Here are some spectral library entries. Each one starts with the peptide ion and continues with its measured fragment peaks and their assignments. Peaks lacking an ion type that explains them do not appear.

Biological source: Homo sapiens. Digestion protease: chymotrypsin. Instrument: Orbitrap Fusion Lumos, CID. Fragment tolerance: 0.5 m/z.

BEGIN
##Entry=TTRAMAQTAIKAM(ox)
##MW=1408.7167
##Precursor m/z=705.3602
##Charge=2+
|Ion m/z|Abund|ion|
|:-:|:-:|:-:|
|365.2|191|y3+|
|478.4|87|y4+|
|561.4|151|b5+|
|623.1|1000|b12++|
|632.2|85|b6+|
|696.6|323|prec-H2O++|
|1017.6|96|a10+|
|1045.6|934|b10+|
|1046.6|473|b10+ isotope|
|1173.7|188|b11+|
|1174.7|121|b11+ isotope|
END
ID confidence: 99%

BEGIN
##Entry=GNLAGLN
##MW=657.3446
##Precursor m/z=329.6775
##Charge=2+
|Ion m/z|Abund|ion|
|:-:|:-:|:-:|
|133.4|243|y1+|
|246.4|44|y2+|
|257.4|64|a3+|
|285.4|392|b3+|
|303.4|797|y3+|
|320.9|98|prec-H2O++|
|339.4|69|b4-NH3+|
|356.3|1000|b4+|
|357.2|205|b4+ isotope|
|374.3|581|y4+|
|375.2|105|y4+ isotope|
|413.3|51|b5+|
|414.3|15|b5+ isotope|
|487.3|65|y5+|
|488.3|18|y5+ isotope|
|508.4|21|b6-H2O+|
|509.3|183|b6-NH3+|
|510.3|53|b6-NH3+ isotope|
|526.3|354|b6+|
|527.3|112|b6+ isotope|
END
ID confidence: 98%

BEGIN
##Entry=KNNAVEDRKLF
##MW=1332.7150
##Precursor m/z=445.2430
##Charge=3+
|Ion m/z|Abund|ion|
|:-:|:-:|:-:|
|166.3|152|y1+|
|340.0|917|y5++|
|428.3|314|b4+|
|528.6|226|b9++|
|546.7|351|y9++|
|584.8|156|b10++|
|603.4|1000|y10++|
|656.4|126|b6+|
|807.4|112|y6+|
END
ID confidence: 99%

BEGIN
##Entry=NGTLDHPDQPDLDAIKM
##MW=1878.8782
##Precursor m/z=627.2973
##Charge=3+
|Ion m/z|Abund|ion|
|:-:|:-:|:-:|
|278.3|234|y2+|
|417.0|112|b8-H2O++|
|452.2|624|y8++|
|490.1|121|b9++|
|577.5|228|y5+|
|610.5|573|a6+|
|690.5|187|y6+|
|736.7|239|b14-H2O++|
|745.6|147|b14++|
|802.2|617|b15++|
|804.7|1000|y14++|
|805.6|436|y7+|
|846.2|142|y15-H2O++|
|855.2|427|y15++|
|866.3|264|b16++|
|874.6|108|y16-H2O++|
|883.7|146|y16++|
|902.5|328|y8+|
|903.5|177|y8+ isotope|
|978.5|111|b9+|
END
ID confidence: 99%